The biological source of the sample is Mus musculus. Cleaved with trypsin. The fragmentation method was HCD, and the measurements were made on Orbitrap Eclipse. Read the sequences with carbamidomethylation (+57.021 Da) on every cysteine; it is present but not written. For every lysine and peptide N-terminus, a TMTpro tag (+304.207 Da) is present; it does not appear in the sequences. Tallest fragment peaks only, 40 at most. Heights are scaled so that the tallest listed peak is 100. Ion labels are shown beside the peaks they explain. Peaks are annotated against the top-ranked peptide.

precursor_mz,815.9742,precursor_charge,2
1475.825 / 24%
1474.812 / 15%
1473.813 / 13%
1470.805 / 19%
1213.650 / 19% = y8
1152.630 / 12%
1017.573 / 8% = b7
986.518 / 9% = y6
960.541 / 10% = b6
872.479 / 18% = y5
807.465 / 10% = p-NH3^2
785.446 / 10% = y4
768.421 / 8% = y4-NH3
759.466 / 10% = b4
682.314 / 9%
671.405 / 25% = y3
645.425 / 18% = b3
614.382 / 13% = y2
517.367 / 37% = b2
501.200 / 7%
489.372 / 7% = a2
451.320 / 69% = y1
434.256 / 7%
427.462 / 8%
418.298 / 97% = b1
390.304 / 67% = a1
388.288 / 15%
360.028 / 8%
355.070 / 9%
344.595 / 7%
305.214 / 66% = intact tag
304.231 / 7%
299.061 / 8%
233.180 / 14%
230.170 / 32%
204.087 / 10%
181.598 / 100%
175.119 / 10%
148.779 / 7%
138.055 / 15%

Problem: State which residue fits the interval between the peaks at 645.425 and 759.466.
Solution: Taking the difference yields 114.041, in agreement with asparagine (N), residue mass 114.043.

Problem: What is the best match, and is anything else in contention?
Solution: IVQNSNGYK
Chance of being right: 99%

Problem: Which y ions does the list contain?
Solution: y1, y2, y3, y4, y5, y6 and y8.

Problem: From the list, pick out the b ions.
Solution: b1, b2, b3, b4, b6 and b7.